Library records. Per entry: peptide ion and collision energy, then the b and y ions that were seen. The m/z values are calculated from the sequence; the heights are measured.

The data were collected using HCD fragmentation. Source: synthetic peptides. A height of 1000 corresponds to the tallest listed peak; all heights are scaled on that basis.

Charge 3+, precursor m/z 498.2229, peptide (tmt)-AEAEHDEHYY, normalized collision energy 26
182.081|90 y1
345.145|180 y2
384.198|70 b5^2
430.250|60 b2
432.170|100 y6^2
441.711|110 b6^2
482.203|20 y3
501.287|90 b3
506.233|200 b7^2
532.209|30 y8^2
574.762|1000 b8^2
611.246|20 y4
630.330|200 b4
656.294|110 b9^2
726.273|90 y5
767.389|10 b5
863.332|50 y6
882.415|80 b6
1011.458|180 b7

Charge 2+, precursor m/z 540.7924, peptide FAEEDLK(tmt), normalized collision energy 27
219.113|490 b2
348.155|230 b3
367.218|30 y4^2
376.276|1000 y1
431.740|110 y5^2
467.258|70 y6^2
477.198|100 b4
489.360|330 y2
592.225|130 b5
604.387|530 y3
705.309|40 b6
733.429|500 y4
862.472|310 y5
933.509|80 y6

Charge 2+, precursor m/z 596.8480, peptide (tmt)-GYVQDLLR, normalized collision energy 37
175.119|660 y1
287.192|100 b1
288.203|60 y2
401.287|650 y3
450.255|250 b2
516.314|40 y4
549.323|250 b3
644.373|50 y5
677.382|130 b4
743.441|70 y6
792.409|1000 b5
905.493|230 b6
906.504|150 y7

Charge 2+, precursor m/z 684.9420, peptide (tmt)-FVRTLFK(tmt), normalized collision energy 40
367.232|50 b4^2
376.276|840 y1
377.239|1000 b1
423.774|30 b5^2
447.292|100 y5^2
476.307|570 b2
496.826|150 y6^2
523.344|640 y2
632.408|420 b3
636.428|420 y3
733.456|100 b4
737.476|690 y4
846.540|150 b5
893.577|110 y5
992.645|120 y6
993.608|310 b6

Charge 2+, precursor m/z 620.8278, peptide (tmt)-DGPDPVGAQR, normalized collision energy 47
175.119|470 y1
303.178|60 y2
345.197|430 b1
402.219|210 b2
431.236|80 y4
499.271|50 b3
530.305|20 y5
614.298|730 b4
627.357|1000 y6
711.351|40 b5
810.419|20 b6
867.441|30 b7
896.458|80 y9

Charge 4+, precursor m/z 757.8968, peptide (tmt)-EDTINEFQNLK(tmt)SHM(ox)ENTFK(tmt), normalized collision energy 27
376.276|545 y1
474.240|182 b2
507.760|182 y6^2
523.344|636 y2
532.625|91 y9^3
575.287|273 b3
576.289|273 y7^2
608.334|182 y11^3
619.805|273 y8^2
624.392|455 y3
672.358|636 b13^3
688.371|455 b4
700.043|455 y13^3
721.370|1000 b14^3
738.435|818 y4
743.058|364 y14^3
764.384|818 b15^3
781.072|364 y15^3
798.434|545 y9^2
802.414|727 b5
836.081|364 b17^3
852.449|182 y17^3
854.976|182 y10^2
867.477|455 y5
895.988|364 b11^2
911.998|364 y11^2
931.457|727 b6
939.504|273 b12^2
976.027|182 y12^2
1008.034|182 b13^2
1014.513|182 y6
1078.525|182 b7

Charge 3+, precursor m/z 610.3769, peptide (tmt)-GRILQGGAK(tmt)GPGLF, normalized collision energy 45
166.086|540 y1
222.150|1000 b2^2
278.692|79 b3^2
279.170|263 y2
287.192|197 b1
335.234|118 b4^2
336.192|39 y3
399.263|171 b5^2
427.774|66 b6^2
433.245|197 y4
443.293|355 b2
456.285|224 b7^2
490.266|66 y5
491.803|118 b8^2
556.377|105 b3
669.461|158 b4
670.432|132 b9^2
698.943|171 b10^2
775.980|53 b12^2
797.519|92 b5
847.524|53 y6
854.541|53 b6
911.562|118 b7
918.561|26 y7
975.582|26 y8
982.600|290 b8
1032.604|79 y9
1160.662|13 y10

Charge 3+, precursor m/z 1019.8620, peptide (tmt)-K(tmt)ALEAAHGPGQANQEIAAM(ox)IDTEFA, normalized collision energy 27
237.123|273 y2
590.366|182 b7^2
618.877|91 b8^2
759.943|182 b11^2
795.462|182 b12^2
852.483|182 b13^2
916.513|273 b14^2
981.034|727 b15^2
1037.576|1000 b16^2
1073.094|636 b17^2
1108.613|727 b18^2
1179.725|182 b7
1182.131|545 b19^2
1238.673|182 b20^2
1296.186|91 b21^2

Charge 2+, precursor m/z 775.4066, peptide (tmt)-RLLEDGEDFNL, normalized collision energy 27
132.102|10 y1
246.145|130 y2
386.271|30 b1
393.213|30 y3
428.758|480 b5^2
499.355|10 b2
508.240|10 y4
521.790|80 b7^2
579.304|1000 b8^2
612.439|30 b3
652.838|280 b9^2
694.304|70 y6
709.859|740 b10^2
741.482|50 b4
856.509|240 b5
1042.573|30 b7
1157.600|110 b8
1304.668|80 b9
1418.711|10 b10

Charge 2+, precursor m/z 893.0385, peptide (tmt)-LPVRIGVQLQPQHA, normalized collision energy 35
227.114|1000 y2
343.254|510 b1
355.172|60 y3
452.225|570 y4
546.858|110 b8^2
603.400|60 b9^2
667.430|580 b10^2
715.956|80 b11^2
721.915|50 y13^2
779.985|360 b12^2
848.515|120 b13^2
1092.709|60 b8
1205.793|130 b9
1333.852|570 b10
1442.823|300 y13
1558.963|140 b12